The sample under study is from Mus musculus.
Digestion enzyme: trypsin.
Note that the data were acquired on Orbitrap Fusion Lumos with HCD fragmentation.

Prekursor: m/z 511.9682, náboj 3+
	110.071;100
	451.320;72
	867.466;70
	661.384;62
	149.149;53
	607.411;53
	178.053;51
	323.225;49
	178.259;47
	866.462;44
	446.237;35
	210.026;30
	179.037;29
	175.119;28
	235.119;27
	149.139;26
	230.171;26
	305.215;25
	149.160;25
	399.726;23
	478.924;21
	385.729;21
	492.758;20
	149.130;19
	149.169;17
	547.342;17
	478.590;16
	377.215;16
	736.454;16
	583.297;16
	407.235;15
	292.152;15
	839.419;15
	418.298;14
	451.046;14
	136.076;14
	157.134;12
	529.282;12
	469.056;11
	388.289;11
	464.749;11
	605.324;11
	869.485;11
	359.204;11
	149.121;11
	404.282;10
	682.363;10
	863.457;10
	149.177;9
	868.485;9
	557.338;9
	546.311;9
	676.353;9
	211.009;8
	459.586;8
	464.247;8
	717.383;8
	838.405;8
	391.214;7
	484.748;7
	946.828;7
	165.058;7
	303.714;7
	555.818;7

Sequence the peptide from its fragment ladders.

The precursor at m/z 511.9682 with charge 3+ has a neutral mass of 1532.883 Da.

Series: y; read from: C-terminus; start: water plus a proton (19.018):
y1 451.320: +432.302 = K(+304.21)
y 607.411: +156.091 = a gap, perhaps R, or G + V
y 736.454: +129.043 = E
Remaining mass between the last y ion and MH+: 797.44 = an unresolved gap

b series, read from the N-terminus, beginning at a proton (1.007):
b1 418.298: +417.291 = L/I with the terminal +304.21
b2 547.342: +129.044 = E
b3 661.384: +114.042 = N

Across the two ladders, b 661.384 to the complement of y 736.454: 137.06 = H

Together the steps give (tmtpro)-LENHE{156.091}K(tmtpro), with each open stretch written as its mass. L = Leu or Ile.

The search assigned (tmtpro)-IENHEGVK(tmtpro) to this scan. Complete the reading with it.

GV accounts for the 156.091 gap (calc. 156.090).
Its calculated mass is 1532.881 Da, and the precursor gives 1532.883.

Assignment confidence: 99%
Peak assignments: 451.320 y1 | 607.411 y3 | 736.454 y4 | 418.298 b1 | 547.342 b2 | 661.384 b3 | 399.726 b4++ | 464.247 b5++ | 492.758 b6++ | 391.214 b4-NH3++ | 110.071 immonium H | 305.215 intact tag